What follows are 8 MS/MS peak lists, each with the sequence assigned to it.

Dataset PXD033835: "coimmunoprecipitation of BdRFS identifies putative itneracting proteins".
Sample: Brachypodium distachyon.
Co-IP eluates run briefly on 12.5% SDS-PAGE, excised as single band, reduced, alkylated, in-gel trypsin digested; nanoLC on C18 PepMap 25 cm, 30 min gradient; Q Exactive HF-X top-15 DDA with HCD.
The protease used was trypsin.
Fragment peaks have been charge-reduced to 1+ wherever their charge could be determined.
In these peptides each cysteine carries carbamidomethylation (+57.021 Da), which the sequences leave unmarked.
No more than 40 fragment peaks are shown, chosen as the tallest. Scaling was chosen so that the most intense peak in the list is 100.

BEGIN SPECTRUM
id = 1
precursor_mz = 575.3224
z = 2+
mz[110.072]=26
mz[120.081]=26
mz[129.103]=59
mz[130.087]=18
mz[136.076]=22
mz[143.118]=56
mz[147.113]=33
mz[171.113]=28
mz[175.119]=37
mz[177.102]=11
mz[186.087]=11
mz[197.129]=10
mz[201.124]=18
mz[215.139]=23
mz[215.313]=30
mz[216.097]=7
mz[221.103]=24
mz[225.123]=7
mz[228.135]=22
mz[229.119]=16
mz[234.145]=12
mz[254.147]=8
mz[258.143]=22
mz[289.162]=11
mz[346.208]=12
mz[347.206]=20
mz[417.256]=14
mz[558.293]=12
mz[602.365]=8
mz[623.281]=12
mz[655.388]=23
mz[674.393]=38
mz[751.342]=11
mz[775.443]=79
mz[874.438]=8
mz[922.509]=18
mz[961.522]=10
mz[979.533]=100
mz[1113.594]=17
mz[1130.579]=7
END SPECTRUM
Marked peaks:
175.12 y1
775.44 y7
922.51 y8
979.53 y9
171.11 b2
228.14 b3
674.39 b7
558.29 y5-NH3
961.52 y9-H2O
143.12 a2
197.13 VP internal
201.12 TV internal
120.08 imm F
Candidates, best first: {"AVGFTVVPGFR": "very likely"}
Modified residues: none | Elemental formula: C55H84N14O13 | Theoretical neutral mass: 1148.6342 Da | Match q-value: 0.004 | Protein: Uncharacterized protein (LOC100844969, I1HD39) | Residues: 484-494 | Measured neutral mass: 1148.630 Da

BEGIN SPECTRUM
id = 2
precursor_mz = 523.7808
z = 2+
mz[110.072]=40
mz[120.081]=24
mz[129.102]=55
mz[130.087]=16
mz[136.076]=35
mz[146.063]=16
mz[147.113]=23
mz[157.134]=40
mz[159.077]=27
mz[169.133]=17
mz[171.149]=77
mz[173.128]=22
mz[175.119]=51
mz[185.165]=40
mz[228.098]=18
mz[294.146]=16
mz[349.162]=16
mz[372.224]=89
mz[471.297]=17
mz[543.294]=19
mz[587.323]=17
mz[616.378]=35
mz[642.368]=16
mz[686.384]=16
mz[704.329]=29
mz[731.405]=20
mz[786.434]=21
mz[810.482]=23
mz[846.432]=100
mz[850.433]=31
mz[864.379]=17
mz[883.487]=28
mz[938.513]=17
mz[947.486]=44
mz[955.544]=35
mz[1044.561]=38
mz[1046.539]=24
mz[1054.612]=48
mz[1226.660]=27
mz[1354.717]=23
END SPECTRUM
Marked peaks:
147.11 y1
294.15 y2
850.43 y8
947.49 y9
129.10 y1-H2O
130.09 y1-NH3
786.43 y8-CH4SO
883.49 y9-CH4SO
169.13 a2
Candidates, best first: {"VPSGDAILM[+15.9949]K": "very likely"}
Modified residues: oxidation on M9 | Elemental formula: C45H79N11O15S | Theoretical neutral mass: 1045.5478 Da | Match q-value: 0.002 | Measured neutral mass: 1045.547 Da

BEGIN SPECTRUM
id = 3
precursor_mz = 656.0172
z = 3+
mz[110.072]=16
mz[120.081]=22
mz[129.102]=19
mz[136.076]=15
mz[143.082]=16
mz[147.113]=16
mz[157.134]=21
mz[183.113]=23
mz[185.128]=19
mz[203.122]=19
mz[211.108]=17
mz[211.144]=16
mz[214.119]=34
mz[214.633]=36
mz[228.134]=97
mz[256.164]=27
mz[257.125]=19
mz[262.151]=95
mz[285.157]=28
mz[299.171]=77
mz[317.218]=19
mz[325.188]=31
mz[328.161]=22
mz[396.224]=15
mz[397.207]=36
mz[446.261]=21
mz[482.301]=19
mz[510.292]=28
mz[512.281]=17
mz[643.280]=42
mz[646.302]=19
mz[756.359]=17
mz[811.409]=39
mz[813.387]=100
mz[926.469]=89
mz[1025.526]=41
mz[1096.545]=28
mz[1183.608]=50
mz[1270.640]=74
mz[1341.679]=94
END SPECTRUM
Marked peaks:
262.15 y2
643.28 y5
756.36 y6
813.39 y7
926.47 y8
1183.61 y11
1270.64 y12
1341.68 y13
228.13 b2
299.17 b3
512.28 b6
211.11 b2-NH3
143.08 AA internal
157.13 AI-CO internal
185.13 AI internal
214.12 AAA internal
256.16 AAI internal
257.13 NAA internal
285.16 AAAA internal
328.16 NAAA internal
110.07 imm H
Candidates, best first: {"LNAAAAIASGTVLGLHEDSR": "near certain"}
Modified residues: none | Elemental formula: C83H140N26O29 | Theoretical neutral mass: 1965.0280 Da | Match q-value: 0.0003 | Protein: Cytosol aminopeptidase domain-containing protein (LOC112272028, I1IDF4) | Residues: 220-239 | Measured neutral mass: 1965.030 Da

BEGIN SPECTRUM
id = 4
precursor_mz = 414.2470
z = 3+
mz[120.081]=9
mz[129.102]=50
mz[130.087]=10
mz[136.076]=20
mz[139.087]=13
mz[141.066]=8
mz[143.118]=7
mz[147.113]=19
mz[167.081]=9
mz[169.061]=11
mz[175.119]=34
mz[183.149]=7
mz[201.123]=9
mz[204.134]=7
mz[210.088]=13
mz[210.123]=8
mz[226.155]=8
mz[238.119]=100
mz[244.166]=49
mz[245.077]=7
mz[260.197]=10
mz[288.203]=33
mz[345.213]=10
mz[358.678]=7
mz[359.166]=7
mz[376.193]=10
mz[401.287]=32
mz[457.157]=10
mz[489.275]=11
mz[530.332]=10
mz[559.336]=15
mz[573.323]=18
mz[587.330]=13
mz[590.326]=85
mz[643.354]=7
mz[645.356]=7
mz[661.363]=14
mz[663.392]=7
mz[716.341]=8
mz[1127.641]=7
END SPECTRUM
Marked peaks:
147.11 y1
244.17 y2
345.21 y3
573.32 y5
1127.64 y10
129.10 y1-H2O
130.09 y1-NH3
226.16 y2-H2O
Candidates, best first: {"IKQQGLDITPK": "near certain"}
Modified residues: none | Elemental formula: C55H97N15O17 | Theoretical neutral mass: 1239.7187 Da | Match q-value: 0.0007 | Protein: Sucrose synthase (LOC100840503, I1H037) | Residues: 318-328 | Measured neutral mass: 1239.719 Da

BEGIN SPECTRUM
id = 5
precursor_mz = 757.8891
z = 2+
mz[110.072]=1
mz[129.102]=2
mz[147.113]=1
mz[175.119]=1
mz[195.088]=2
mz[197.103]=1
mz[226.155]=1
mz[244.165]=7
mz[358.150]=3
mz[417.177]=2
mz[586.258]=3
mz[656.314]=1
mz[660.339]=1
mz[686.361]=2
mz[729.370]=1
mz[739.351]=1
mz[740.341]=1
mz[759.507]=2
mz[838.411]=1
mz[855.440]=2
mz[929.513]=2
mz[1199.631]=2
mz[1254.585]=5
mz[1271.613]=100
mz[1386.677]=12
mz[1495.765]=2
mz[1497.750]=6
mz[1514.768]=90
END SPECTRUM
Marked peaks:
147.11 y1
244.17 y2
660.34 y6
929.51 y8
729.37 y12++
586.26 b5
855.44 b7
1271.61 b11
129.10 y1-H2O
226.16 y2-H2O
197.10 b2-NH3
838.41 b7-NH3
1254.59 b11-NH3
1514.77 parent
417.18 PFGD internal
Candidates, best first: {"GRENEIRPFGDPK": "very likely"}
Modified residues: none | Elemental formula: C65H103N21O21 | Theoretical neutral mass: 1513.7637 Da | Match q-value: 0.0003 | Protein: glutamate synthase (ferredoxin) (LOC100827937, I1GRK9) | Residues: 348-360 | Measured neutral mass: 1513.764 Da

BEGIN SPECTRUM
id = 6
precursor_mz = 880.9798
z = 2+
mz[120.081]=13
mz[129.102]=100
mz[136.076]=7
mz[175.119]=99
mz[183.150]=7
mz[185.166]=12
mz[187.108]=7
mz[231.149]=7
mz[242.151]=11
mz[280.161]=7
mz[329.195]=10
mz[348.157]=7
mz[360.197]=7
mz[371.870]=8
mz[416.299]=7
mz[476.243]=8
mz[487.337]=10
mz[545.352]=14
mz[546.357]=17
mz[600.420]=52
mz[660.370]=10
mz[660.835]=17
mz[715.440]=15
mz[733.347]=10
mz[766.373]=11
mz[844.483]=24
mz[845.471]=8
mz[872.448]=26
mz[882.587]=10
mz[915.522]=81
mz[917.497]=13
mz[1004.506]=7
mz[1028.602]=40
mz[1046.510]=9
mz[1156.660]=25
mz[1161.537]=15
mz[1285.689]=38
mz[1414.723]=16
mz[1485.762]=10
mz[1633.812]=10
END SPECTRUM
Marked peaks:
175.12 y1
416.30 y3
487.34 y4
600.42 y5
715.44 y6
844.48 y7
915.52 y8
1028.60 y9
1156.66 y10
1285.69 y11
1414.72 y12
1485.76 y13
476.24 b4
733.35 b6
1046.51 b9
1161.54 b10
329.20 b3-H2O
872.45 parent-NH3++
242.15 QL internal
120.08 imm F
Candidates, best first: {"KFAEEQLAEDLALKR": "near certain"}
Modified residues: none | Elemental formula: C78H129N21O25 | Theoretical neutral mass: 1759.9468 Da | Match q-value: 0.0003 | Protein: V-type proton ATPase subunit D (LOC100824871, I1J2G8) | Residues: 233-247 | Measured neutral mass: 1759.945 Da

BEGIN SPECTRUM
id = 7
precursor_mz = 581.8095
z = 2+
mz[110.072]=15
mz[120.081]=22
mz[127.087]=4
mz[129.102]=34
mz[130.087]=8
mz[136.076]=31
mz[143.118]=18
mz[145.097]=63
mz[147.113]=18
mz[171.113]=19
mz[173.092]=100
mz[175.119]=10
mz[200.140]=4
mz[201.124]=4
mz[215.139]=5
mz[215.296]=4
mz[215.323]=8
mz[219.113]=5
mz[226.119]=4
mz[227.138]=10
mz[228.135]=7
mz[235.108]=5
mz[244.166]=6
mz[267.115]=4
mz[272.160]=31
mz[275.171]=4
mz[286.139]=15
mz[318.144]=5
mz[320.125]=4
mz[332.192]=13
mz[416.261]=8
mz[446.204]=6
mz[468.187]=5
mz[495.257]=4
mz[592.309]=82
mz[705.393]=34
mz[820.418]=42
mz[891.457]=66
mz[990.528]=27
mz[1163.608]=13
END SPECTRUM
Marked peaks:
147.11 y1
275.17 y3
332.19 y4
495.26 y5
592.31 y6
705.39 y7
820.42 y8
891.46 y9
990.53 y10
173.09 b2
272.16 b3
129.10 y1-H2O
130.09 y1-NH3
200.14 y2-H2O
201.12 y2-NH3
145.10 a2
244.17 a3
143.12 AV-CO internal
171.11 AV internal
286.14 VAD internal
318.14 PYG internal
446.20 PYGGA internal
136.08 imm Y
Candidates, best first: {"TAVADLPYGGAK": "near certain"}
Modified residues: none | Elemental formula: C52H83N13O17 | Theoretical neutral mass: 1161.6030 Da | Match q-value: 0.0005 | Protein: Glutamate dehydrogenase (LOC100828452, I1J084) | Residues: 91-102 | Measured neutral mass: 1161.604 Da

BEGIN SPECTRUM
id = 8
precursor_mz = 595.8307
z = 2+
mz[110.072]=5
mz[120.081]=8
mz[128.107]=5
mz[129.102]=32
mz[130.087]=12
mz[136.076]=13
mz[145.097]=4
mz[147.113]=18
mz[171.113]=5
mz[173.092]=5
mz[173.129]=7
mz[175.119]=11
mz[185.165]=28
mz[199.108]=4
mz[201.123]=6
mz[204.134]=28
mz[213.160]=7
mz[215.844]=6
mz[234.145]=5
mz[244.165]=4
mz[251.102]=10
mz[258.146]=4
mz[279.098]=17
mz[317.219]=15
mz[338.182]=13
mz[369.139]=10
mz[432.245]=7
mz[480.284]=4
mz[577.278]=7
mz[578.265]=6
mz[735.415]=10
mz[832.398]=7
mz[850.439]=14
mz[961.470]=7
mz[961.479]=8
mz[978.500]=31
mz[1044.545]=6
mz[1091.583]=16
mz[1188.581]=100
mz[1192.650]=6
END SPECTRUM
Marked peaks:
147.11 y1
735.42 y6
850.44 y7
978.50 y8
1091.58 y9
213.16 b2
1044.55 b9
129.10 y1-H2O
130.09 y1-NH3
258.15 y2-H2O
961.47 y8-NH3
185.17 a2
120.08 imm F
Candidates, best first: {"VLQDGRVFEK": "near certain"}
Modified residues: none | Elemental formula: C53H87N15O16 | Theoretical neutral mass: 1189.6455 Da | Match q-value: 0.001 | Protein: Oxygen-dependent coproporphyrinogen-III oxidase, chloroplastic (LOC100832294, I1J1N0) | Residues: 125-134 | Measured neutral mass: 1189.647 Da